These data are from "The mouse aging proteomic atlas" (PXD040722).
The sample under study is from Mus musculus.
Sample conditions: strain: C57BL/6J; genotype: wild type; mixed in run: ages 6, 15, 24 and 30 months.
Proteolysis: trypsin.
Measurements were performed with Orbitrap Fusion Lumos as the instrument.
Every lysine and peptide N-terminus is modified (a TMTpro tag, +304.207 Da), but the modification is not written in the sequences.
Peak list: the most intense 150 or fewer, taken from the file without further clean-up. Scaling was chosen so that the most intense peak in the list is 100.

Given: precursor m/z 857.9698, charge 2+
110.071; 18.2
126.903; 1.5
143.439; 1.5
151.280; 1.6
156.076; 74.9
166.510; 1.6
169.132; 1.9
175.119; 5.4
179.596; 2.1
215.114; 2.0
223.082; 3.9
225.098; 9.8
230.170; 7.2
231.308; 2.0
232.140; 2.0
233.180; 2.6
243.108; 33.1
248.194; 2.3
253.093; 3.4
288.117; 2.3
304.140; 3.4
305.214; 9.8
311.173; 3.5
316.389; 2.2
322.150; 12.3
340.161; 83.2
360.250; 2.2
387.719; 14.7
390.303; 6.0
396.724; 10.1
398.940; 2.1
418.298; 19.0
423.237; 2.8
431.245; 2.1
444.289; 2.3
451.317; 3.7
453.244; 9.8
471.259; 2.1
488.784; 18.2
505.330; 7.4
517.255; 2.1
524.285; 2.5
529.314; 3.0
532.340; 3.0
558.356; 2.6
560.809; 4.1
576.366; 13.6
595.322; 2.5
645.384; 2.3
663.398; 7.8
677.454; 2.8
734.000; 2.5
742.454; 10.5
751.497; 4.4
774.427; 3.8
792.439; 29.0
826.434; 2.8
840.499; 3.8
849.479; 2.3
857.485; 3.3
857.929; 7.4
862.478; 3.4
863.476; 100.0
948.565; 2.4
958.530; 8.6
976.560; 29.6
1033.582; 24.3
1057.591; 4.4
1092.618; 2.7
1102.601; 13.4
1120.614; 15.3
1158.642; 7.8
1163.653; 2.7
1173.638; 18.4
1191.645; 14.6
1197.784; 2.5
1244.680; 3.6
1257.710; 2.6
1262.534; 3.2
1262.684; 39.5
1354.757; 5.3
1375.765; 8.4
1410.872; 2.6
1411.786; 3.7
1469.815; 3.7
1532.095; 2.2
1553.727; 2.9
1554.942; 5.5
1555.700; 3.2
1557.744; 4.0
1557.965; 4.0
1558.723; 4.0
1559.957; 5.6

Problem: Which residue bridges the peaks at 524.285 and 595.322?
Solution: Gap: 71.037 | Match: alanine (A) | Residue mass: 71.037

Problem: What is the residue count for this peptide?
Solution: Its length is 15 residues.

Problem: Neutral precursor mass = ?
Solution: 1713.925 Da, where the mass equals 2 times (m/z − 1.00728).

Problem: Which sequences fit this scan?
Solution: {"LSASEALGSAALPSH": "99%"}

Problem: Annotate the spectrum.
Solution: 110.071 [immonium H], 156.076 [y1], 225.098 [y2-H2O], 243.108 [y2], 288.117 [int. ASE], 305.214 [cleaved tag], 322.150 [y3-H2O], 340.161 [y3], 390.303 [a1], 418.298 [b1], 453.244 [y4], 505.330 [b2], 524.285 [y5], 558.356 [b3-H2O], 576.366 [b3], 595.322 [y6], 645.384 [b4-H2O], 663.398 [b4], 774.427 [b5-H2O], 792.439 [b5], 863.476 [b6], 948.565 [a7], 976.560 [b7], 1033.582 [b8], 1092.618 [a9], 1102.601 [b9-H2O], 1120.614 [b9], 1163.653 [a10], 1173.638 [b10-H2O], 1191.645 [b10], 1244.680 [b11-H2O], 1262.684 [b11], 1375.765 [b12]

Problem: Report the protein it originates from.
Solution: Alpha-ketoglutarate dehydrogenase component 4 (Kgd4, Q9CQX8), residues 33 to 47.

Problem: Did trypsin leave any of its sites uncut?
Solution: None.

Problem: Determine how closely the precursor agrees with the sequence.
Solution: The calculated m/z equals 857.9684; accordingly, the error equals +1.7 ppm.

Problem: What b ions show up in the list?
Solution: b1, b2, b3, b4, b5, b6, b7, b8, b9, b10, b11 and b12.